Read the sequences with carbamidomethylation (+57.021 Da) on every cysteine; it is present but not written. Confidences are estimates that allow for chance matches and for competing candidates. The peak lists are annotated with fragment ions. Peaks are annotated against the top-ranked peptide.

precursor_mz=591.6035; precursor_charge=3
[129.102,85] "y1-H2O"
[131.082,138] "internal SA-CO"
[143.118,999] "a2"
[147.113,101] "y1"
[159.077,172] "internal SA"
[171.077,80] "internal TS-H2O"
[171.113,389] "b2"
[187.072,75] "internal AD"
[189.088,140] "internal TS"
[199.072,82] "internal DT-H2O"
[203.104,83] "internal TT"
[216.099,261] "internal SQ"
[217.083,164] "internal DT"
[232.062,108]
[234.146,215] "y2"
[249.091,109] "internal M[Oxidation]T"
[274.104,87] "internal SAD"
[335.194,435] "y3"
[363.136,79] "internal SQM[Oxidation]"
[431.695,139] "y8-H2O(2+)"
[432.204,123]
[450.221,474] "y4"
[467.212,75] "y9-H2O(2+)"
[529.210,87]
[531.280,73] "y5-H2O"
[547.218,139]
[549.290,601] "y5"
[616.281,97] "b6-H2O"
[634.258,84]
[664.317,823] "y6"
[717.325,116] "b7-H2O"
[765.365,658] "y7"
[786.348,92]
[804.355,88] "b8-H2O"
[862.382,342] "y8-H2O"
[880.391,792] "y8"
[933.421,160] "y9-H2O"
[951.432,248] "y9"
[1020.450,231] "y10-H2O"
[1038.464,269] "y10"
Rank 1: GLSQM[Oxidation]TTSADTDVDTSK [almost certain]
Modified residues: oxidation on M5
Precursor error: +5.9 ppm
Matched intensity: 93%
Bond coverage: 11 of 16
From protein: Beta-adducin (ADD2, P35612)
Observed mass: 1771.789 Da

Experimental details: organism=Homo sapiens. The protease used was trypsin. Spectra were acquired by HCD fragmentation.